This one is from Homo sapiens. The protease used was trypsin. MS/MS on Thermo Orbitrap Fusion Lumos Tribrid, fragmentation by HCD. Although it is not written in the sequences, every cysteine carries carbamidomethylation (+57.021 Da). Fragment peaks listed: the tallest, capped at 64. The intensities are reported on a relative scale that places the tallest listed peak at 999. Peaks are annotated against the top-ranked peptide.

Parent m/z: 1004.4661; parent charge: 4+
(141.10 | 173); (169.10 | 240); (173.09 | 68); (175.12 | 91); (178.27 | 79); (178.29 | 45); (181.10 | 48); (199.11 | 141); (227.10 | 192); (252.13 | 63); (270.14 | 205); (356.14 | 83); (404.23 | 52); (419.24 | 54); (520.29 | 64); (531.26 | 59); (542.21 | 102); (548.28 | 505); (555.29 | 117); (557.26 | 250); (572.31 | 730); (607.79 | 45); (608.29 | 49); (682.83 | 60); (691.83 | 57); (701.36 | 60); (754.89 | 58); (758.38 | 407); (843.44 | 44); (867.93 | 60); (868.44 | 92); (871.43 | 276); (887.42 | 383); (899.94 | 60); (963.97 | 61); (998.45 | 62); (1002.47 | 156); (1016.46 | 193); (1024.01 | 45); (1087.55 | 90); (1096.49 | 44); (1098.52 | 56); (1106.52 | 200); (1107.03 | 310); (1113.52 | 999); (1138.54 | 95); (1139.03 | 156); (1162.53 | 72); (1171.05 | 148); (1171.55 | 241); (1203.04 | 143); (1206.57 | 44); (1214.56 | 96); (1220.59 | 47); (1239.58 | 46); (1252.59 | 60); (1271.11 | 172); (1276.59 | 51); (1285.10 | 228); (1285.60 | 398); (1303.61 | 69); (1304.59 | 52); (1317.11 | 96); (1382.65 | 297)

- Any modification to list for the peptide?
  Yes. Present: oxidation on M12.

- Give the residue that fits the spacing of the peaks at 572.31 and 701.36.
  Observed difference: 129.05. Matching residue: glutamate (E). Residue mass: 129.04.

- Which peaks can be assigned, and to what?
  175.12 y1 +R; 404.23 y3 +TQ; 572.31 y5 +PA; 701.36 y6 +E; 758.38 y7 +G; 887.42 y8 +E; 1016.46 y9 +E; 1113.52 y10 +P; 557.26 y10(2+); 1214.56 y11 +T; 1285.60 y12 +A; 1382.65 y13 +P; 691.83 y13(2+); 419.24 b3 +RYV; 548.28 b4 +E; 871.43 b7 +PPE; 1002.47 b8 +M; 899.94 b15(2+); 963.97 b16(2+) +Q; 1138.54 b19(2+) +FSD; 1203.04 b20(2+) +E; 1252.59 b21(2+) +V; 1317.11 b22(2+) +E; 555.29 y5-NH3; 998.45 y9-H2O; 1096.49 y10-NH3; 682.83 y13-H2O(2+); 531.26 b4-NH3; 520.29 a4; 843.44 a7; 141.10 int. PA-CO; 169.10 int. PA; 173.09 int. AT; 181.10 int. TP-H2O; 199.11 int. TP; 227.10 int. EP; 252.13 int. PAT-H2O; 270.14 int. PAT; 356.14 int. PEE; 542.21 int. PEEGE; 1139.03 b19(2+) iso1

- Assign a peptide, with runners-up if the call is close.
  RYVEPPEMIGPM[+15.9949]RPEQFSDEVEPATPEEGEPATQR, 90%; alternatively RYVEPPEM[+15.9949]IGPMRPEQFSDEVEPATPEEGEPATQR, 10%